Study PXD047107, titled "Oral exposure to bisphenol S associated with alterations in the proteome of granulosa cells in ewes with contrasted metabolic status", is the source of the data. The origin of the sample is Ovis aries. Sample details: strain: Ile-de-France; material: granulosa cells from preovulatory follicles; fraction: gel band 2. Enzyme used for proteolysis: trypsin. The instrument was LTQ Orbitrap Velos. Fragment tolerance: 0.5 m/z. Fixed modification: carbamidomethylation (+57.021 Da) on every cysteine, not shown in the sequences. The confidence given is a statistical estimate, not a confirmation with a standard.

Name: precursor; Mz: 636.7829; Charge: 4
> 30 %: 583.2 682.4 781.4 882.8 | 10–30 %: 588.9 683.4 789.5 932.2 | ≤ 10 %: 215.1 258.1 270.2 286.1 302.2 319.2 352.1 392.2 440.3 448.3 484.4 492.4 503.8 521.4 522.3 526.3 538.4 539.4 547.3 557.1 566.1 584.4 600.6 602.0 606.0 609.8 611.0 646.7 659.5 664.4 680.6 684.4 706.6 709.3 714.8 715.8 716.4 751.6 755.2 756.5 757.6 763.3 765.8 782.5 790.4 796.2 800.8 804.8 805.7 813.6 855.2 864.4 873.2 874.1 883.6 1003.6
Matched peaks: b5 at 526.3, b6 at 583.2, b6 M+1 at 584.4, y13(3+) at 588.9, b7-H2O at 664.4, b7 at 682.4, b7 M+1 at 683.4, y11(2+) at 715.8, b8 at 781.4, b8 M+1 at 782.5, y12(2+) at 789.5, y13(2+) at 882.8, y14(2+) at 932.2
First choice: HGTDDGVVWM(+15.99)NWQGSWYSM(+15.99)KK (0.90)
Precursor error: +1.1 ppm; Residues the ladder does not order: H1-D5, N11-K21